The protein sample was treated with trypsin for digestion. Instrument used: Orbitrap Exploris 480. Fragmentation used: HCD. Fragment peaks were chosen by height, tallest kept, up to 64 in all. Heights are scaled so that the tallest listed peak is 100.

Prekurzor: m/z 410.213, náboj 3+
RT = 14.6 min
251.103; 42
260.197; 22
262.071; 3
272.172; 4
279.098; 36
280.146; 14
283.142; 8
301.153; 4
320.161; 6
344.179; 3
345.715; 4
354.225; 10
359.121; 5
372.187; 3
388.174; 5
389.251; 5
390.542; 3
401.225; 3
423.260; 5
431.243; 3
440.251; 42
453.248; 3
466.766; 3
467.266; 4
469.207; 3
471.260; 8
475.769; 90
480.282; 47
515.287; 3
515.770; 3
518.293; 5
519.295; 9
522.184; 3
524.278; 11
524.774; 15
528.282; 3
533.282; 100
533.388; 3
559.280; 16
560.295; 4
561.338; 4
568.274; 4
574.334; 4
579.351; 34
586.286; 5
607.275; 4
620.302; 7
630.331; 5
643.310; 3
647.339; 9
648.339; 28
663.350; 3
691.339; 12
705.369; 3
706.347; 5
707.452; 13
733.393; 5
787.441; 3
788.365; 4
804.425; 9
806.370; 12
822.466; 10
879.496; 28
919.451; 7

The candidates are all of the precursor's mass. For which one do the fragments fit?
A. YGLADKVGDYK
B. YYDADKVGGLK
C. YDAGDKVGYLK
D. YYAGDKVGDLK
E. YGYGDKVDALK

C = YDAGDKVGYLK. b and y ions matched: 4 for A, 2 for B, 14 for C, 2 for D and 2 for E.

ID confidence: high
Assignments: 251.103 [a2], 260.197 [y2], 279.098 [b2], 301.153 [internal GDK], 320.161 [internal VGY], 345.715 [y6-NH3++], 354.225 [y6++], 359.121 [internal DAGD], 372.187 [internal AGDK], 423.260 [y3], 431.243 [y8-H2O++], 440.251 [y8++], 466.766 [y9-H2O++], 475.769 [y9++], 480.282 [y4], 522.184 [b5], 524.278 [y10-H2O++], 524.774 [y10-NH3++], 533.282 [y10++], 579.351 [y5], 707.452 [y6], 788.365 [b8-H2O], 806.370 [b8], 822.466 [y7], 879.496 [y8]